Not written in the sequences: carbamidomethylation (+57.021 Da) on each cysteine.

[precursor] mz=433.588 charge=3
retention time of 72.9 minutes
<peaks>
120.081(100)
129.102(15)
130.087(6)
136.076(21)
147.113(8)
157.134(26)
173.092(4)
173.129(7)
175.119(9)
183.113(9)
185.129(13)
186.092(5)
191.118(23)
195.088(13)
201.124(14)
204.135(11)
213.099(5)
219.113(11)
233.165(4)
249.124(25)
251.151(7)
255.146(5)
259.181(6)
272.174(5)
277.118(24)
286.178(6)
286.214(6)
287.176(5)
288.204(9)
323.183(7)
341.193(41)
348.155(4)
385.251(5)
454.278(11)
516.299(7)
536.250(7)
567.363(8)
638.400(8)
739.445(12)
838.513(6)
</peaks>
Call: LAFEVTALIHGK
Conf.: high, 99%
Mods: none; Elemental formula: C61H99N15O16; Monoisotopic mass: 1297.7394 Da; Intensity explained: 81%; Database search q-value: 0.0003; Species: Treponema denticola; Order not shown by the fragments: L1-A2, F3-E4
Peak labels: immonium F at 120.08; y1-H2O at 129.10; y1-NH3 at 130.09; y1 at 147.11; a2 at 157.13; internal TA at 173.09; internal VT-CO at 173.13; internal VT-H2O at 183.11; b2 at 185.13; internal AF-CO at 191.12; internal HG at 195.09; internal VT at 201.12; y2 at 204.14; internal AF at 219.11; internal FE-CO at 249.12; internal IH at 251.15; internal FE at 277.12; internal TAL at 286.18; y3-H2O at 323.18; y3 at 341.19; internal AFE at 348.16; y4 at 454.28; y5 at 567.36; y6 at 638.40; y7 at 739.45; y8 at 838.51

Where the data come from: Material from Treponema denticola ATCC 35405 was analysed. Digestion protease: trypsin. Mass spectrometer Q Exactive, fragmentation HCD.